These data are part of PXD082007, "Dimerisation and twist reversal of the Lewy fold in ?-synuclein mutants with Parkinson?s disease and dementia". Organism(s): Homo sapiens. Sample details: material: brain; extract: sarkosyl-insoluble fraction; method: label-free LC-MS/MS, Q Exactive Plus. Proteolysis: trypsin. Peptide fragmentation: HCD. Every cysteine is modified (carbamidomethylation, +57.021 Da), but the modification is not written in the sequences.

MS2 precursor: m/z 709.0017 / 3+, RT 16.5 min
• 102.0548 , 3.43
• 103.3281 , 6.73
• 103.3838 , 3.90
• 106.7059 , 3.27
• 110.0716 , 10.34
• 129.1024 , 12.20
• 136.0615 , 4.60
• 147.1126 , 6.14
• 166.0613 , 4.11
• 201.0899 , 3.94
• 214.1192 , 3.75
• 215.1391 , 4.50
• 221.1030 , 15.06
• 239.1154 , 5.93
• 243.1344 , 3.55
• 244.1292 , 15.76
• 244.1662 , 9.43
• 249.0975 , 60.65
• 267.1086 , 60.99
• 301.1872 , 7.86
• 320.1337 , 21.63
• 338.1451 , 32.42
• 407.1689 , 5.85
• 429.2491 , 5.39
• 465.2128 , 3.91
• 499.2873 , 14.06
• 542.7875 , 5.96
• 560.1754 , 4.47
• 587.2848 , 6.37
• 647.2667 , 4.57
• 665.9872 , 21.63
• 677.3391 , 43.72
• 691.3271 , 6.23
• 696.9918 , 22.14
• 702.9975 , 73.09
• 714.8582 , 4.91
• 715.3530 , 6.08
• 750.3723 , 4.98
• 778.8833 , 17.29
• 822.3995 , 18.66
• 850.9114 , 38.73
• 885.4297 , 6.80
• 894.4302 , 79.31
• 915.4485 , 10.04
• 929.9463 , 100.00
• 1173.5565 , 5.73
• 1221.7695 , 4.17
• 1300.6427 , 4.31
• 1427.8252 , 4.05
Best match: EHASGSGAQSEAAGRTEPTGPK
Estimated confidence: 99%
Molecular formula: C85H137N29O35; Theoretical neutral mass: 2123.9832 Da; Precursor error: +0.0 ppm; Matched intensity: 76%; Protein match: Nuclear mitotic apparatus protein 1 (NUMA1, Q14980); Position in protein: 1100-1121; Taxon: Homo sapiens
Assignments:
102.0548: a1
110.0716: imm. H
129.1024: y1-H2O
147.1126: y1
239.1154: a2
244.1662: y2
249.0975: b2-H2O
267.1086: b2
301.1872: y3
320.1337: b3-H2O
338.1451: b3
407.1689: b4-H2O
499.2873: y5
542.7875: y11²⁺
665.9872: y21³⁺
702.9975: p-H2O³⁺
714.8582: y14²⁺
750.3723: y15²⁺
778.8833: y16²⁺
822.3995: y17²⁺
850.9114: y18²⁺
885.4297: y19-H2O²⁺
894.4302: y19²⁺
929.9463: y20²⁺
1300.6427: y13